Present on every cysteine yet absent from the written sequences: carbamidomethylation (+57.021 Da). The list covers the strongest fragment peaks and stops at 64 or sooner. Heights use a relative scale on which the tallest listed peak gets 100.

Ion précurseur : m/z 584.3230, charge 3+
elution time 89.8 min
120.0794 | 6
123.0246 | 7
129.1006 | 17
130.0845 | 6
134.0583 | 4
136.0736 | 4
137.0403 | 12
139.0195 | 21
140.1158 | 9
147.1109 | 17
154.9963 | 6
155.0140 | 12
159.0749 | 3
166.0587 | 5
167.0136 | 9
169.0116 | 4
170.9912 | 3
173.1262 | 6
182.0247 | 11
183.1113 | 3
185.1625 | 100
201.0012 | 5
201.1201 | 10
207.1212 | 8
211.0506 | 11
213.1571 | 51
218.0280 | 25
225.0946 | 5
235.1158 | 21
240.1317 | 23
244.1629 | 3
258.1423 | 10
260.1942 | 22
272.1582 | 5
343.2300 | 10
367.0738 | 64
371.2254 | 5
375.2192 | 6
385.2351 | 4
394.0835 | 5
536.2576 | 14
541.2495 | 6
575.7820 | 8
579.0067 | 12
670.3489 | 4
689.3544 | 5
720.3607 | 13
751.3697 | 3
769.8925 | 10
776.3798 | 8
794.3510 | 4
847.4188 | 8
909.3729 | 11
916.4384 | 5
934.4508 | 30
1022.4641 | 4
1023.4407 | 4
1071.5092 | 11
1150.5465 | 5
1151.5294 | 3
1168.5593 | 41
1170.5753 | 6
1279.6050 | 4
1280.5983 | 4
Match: VLVTGLPHSASWQDLK
Confidence: confident
Modifications: none; Formula: C80H127N21O23; Calculated mass: 1749.9414 Da; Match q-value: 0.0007; Observed mass: 1749.947 Da; Residues whose order the peaks leave open: V1-L2, T4-L6, W12-Q13
Marked peaks:
y(1)-H2O 129.10
y(1)-NH3 130.08
y(1) 147.11
TG internal 159.07
VT-CO internal 173.13
VT-H2O internal 183.11
a(2) 185.16
VT internal 201.12
PH-CO internal 207.12
b(2) 213.16
HS internal 225.09
PH internal 235.12
VTG-H2O internal 240.13
VTG internal 258.14
y(2) 260.19
TGL internal 272.16
LVTG internal 371.23
y(3) 375.22
y(9)²⁺ 536.26
y(10)-H2O²⁺ 575.78
y(5) 689.35
y(13)²⁺ 720.36
y(14)²⁺ 769.89
y(6) 776.38
y(7) 847.42
y(8)-H2O 916.44
y(8) 934.45
y(9) 1071.51
y(10)-H2O 1150.55
y(10)-NH3 1151.53
y(10) 1168.56

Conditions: Digestion: trypsin. Spectra from Orbitrap Exploris 480, fragmentation method HCD.